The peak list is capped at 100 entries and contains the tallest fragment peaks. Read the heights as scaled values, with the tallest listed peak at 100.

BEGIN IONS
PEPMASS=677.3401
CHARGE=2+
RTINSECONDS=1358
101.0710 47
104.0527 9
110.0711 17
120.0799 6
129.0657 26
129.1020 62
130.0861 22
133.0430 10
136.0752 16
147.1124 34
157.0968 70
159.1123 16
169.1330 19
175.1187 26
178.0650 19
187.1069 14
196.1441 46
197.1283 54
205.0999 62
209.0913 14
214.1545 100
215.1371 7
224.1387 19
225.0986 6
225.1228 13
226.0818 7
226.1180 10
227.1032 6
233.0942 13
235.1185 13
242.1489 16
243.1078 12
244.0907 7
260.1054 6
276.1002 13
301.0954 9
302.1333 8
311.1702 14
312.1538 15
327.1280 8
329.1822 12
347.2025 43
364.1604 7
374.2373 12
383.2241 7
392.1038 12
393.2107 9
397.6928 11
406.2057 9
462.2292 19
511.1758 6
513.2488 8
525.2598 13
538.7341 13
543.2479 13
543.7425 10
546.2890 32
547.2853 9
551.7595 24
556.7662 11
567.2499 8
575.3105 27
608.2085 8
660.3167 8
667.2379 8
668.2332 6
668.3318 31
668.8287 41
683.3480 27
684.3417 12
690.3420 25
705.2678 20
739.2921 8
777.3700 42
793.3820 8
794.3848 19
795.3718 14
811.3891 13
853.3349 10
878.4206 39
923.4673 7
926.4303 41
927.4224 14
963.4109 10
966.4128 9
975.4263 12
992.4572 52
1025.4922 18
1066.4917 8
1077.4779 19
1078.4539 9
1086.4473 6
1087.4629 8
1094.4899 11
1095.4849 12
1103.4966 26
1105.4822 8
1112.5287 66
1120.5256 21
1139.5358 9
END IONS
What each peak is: {"y1 +K": 147.1124, "y3 +NL": 374.2373, "y5 +GD": 546.2890, "y6 +H": 683.3480, "y7++ +Q": 406.2057, "y8 +D": 926.4303, "y9 +V": 1025.4922, "y9++": 513.2488, "y10 +S": 1112.5287, "y10++": 556.7662, "b2 +QI": 242.1489, "b3 +S": 329.1822, "b10": 1094.4899, "y1-H2O": 129.1020, "y1-NH3": 130.0861, "y7-H2O": 793.3820, "y7-NH3": 794.3848, "y7-NH3++": 397.6928, "y10-NH3": 1095.4849, "b2-H2O": 224.1387, "b2-NH3": 225.1228, "b3-H2O": 311.1702, "b3-NH3": 312.1538, "b5-H2O": 525.2598, "b9-NH3": 963.4109, "b10-NH3": 1077.4779, "b10-H2O++": 538.7341, "a1": 101.0710, "a2": 214.1545, "a10": 1066.4917, "parent-H2O++": 668.3318, "parent-NH3++": 668.8287, "int SVD": 302.1333, "immonium H": 110.0711}
Putative IDs:
1. QISVDQHGDNLK, probability 0.99
Mass error: -2.1 ppm
From protein: Keratin, type II cytoskeletal 4 (KRT4, P19013)
Residues: 338-349
Taxon: Homo sapiens
Neutral mass: 1352.666 Da
Specificity: one end was not made by the enzyme
Residues the ladder does not order: Q1-I2, G8-D9

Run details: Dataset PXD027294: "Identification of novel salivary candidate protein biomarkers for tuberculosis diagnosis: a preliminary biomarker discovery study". The biological source of the sample is Homo sapiens. Recorded for this sample: material: saliva. The proteins had been digested by trypsin. The peptide ions were fragmented by HCD; the mass spectrometer was Q Exactive.